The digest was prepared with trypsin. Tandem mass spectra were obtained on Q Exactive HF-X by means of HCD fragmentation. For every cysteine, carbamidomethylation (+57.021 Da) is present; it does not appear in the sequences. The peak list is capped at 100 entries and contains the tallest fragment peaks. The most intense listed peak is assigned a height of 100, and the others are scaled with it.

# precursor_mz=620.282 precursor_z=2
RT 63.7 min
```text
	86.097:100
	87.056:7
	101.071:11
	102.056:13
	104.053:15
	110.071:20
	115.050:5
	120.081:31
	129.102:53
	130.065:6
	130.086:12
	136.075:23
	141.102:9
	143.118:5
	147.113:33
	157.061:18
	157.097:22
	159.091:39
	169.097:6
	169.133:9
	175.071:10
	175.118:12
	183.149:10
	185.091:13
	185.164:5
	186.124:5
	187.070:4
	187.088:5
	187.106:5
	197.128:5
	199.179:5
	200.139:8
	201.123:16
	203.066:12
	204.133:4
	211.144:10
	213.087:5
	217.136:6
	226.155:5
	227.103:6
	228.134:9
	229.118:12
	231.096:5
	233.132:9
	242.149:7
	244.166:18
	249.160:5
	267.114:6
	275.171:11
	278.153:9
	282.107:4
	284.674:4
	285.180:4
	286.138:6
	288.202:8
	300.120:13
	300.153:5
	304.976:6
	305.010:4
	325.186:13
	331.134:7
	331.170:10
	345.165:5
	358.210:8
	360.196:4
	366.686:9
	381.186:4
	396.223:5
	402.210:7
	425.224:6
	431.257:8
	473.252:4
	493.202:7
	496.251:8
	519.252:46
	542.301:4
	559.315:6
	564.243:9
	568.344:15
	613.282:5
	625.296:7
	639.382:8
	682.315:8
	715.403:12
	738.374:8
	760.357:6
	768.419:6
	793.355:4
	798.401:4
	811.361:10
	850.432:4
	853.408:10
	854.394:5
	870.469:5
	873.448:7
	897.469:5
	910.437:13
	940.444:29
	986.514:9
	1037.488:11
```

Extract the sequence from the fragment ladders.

The precursor at m/z 620.282 with charge 2+ has a neutral mass of 1238.549 Da.

From a start of water plus a proton (19.018), the y ions read from the C-terminal end:
y1 147.113: +128.095 = K
y2 278.153: +131.040 = M
y3 425.224: +147.071 = F
y4 496.251: +71.027 = A
y5 625.296: +129.045 = E
y6 738.374: +113.078 = L/I
y7 853.408: +115.034 = D
y8 940.444: +87.036 = S
y9 1037.488: +97.044 = P
What remains between the final y ion and the whole peptide (MH+)? 202.07 = maybe A + M, or D + S; order not shown

From a start of one proton (1.007), the b ions read from the N-terminal end:
b2 203.066: +202.059 = maybe A + M, or D + S; order not shown
b3 300.120: +97.054 = P

So far the sequence reads (202.059 Da)PSDLEAFMK, with masses in place of the unread parts. Leu and Ile weigh the same, so both are written L.

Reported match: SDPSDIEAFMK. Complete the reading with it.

202.059 = SD (calculated 202.059)
Its calculated mass is 1238.549 Da, and the precursor gives 1238.549.

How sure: secure
Explained peaks: Imm-L/I = 86.097, Imm-E = 102.056, Imm-M = 104.053, Imm-F = 120.081, y1-H2O = 129.102, y1-NH3 = 130.086, y1 = 147.113, a2 = 175.071, b2 = 203.066, y2 = 278.153, b3-H2O = 282.107, b3 = 300.120, y3 = 425.224, y4 = 496.251, y9++ = 519.252, int(PSDIEA) = 613.282, y5 = 625.296, y6 = 738.374, y7 = 853.408, y8 = 940.444, y9 = 1037.488